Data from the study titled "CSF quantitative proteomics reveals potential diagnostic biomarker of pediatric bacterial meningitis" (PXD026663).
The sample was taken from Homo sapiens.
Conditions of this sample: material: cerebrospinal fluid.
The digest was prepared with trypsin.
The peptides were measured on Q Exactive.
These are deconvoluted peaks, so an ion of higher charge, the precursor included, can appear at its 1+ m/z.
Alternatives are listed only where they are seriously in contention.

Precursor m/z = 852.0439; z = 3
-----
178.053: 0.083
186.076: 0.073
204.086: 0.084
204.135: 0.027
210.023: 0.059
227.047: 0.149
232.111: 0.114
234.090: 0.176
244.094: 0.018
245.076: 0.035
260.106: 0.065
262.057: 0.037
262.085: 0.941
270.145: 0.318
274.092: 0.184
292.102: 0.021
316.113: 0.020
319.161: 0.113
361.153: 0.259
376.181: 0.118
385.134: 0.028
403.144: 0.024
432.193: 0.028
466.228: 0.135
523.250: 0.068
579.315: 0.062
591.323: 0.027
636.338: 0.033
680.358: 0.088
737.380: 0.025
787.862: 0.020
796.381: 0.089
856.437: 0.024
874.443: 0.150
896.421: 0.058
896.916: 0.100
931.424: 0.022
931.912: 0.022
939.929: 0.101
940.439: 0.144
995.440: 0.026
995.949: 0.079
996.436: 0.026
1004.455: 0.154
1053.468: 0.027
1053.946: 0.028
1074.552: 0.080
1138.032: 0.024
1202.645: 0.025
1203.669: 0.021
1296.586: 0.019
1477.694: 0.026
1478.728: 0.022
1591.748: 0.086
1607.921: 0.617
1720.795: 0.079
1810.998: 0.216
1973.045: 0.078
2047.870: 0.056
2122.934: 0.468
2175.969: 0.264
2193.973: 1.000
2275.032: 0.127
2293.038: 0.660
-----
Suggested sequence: TC[+57.0215]VADESAENC[+57.0215]DKSLHTLFGDK[+57.0215]
ID confidence: 0.30
Other candidates: TC[+57.0215]VADESAENC[+57.0215]DKSLHTLFGD[+57.0215]K 0.20; TC[+57.0215]VADESAENC[+57.0215]DKSLH[+57.0215]TLFGDK 0.20; something unlisted 0.30
Observed mass: 2553.110 Da
Peaks accounted for (top candidate): y1 204.14, int C[+57.0215]V-CO 232.11, a2 234.09, int EN 244.09, int DE 245.08, int C[+57.0215]V 260.11, b2 262.09, int ADE 316.11, y2 319.16, b3 361.15, y3 376.18, int ADES 403.14, b4 432.19, y4 523.25, y5 636.34, y6 737.38, y13-NH3^2 787.86, y13^2 796.38, y7-H2O 856.44, y7 874.44, y15^2 896.42, y15^2 iso1 896.92, y16-NH3^2 931.42, y16^2 939.93, y16^2 iso1 940.44, y17-H2O^2 995.44, y17-NH3^2 995.95, y17^2 1004.46, y18-NH3^2 1053.47, y9 1074.55, y20-H2O^2 1138.03, y10 1202.65, y12 1477.69, y13 1591.75, y14 1720.80, y18 2122.93, y19-H2O 2175.97, y19 2193.97, y20-H2O 2275.03, y20 2293.04